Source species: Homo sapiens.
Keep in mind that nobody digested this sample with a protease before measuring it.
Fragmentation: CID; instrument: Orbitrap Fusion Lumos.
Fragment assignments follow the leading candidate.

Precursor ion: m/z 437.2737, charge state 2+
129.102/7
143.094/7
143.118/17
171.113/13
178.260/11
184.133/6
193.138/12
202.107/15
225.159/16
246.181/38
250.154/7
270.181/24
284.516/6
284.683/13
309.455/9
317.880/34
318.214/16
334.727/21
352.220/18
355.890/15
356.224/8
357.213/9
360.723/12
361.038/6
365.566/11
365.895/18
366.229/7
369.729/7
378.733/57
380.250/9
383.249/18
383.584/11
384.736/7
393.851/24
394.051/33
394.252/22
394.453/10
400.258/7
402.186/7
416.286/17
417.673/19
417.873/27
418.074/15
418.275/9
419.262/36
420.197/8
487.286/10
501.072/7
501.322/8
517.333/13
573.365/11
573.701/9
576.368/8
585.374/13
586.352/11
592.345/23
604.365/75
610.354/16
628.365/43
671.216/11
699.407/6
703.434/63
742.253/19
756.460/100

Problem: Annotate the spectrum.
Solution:
mz,ion
246.181,y2 +KV
416.286,y4 +GL
517.333,y5 +T
604.365,y6 +S
703.434,y7 +V
352.220,y7²⁺
171.113,b2 +GL
270.181,b3 +V
357.213,b4 +S
628.365,b7 +TGL
756.460,b8 +K
378.733,b8²⁺
586.352,y6-H2O
610.354,b7-H2O
369.729,b8-H2O²⁺
143.118,a2
400.258,int(TGLK)

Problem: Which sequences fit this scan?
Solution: GLVSTGLKV
P(correct): 99%
Alternatives: none in contention